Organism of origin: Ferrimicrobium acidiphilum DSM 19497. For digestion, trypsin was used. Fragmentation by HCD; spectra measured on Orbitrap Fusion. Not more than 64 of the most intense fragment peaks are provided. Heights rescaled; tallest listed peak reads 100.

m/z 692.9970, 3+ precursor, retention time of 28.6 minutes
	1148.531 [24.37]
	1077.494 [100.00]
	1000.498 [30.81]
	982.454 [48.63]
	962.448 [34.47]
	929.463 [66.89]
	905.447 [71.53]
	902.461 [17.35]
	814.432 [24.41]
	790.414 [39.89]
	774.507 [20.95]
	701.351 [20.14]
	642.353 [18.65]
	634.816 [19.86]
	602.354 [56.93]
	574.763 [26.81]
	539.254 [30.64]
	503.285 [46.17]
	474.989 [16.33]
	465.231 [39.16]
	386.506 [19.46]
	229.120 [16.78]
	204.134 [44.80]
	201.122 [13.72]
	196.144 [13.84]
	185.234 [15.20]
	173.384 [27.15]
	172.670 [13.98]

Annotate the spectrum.
204.13	y2 +GK
503.29	y5 +DAI
602.35	y6 +V
790.41	y8 +GM
905.45	y9 +N[Deamidated]
962.45	y10 +G
1077.49	y11 +N[Deamidated]
539.25	y11^2
1148.53	y12 +A
574.76	y12^2
982.45	y20^2
229.12	b2 +ID
642.35	b6
814.43	b8 +TA
929.46	b9 +D
465.23	b9^2
1000.50	b10 +A
201.12	a2

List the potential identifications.
IDGKEVTADAN[Deamidated]GN[Deamidated]GMVDAIGK (prob. 0.95)

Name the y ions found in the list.
y2, y5, y6, y8, y9, y10, y11, y12 and y20.

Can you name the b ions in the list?
b2, b6, b8, b9 and b10.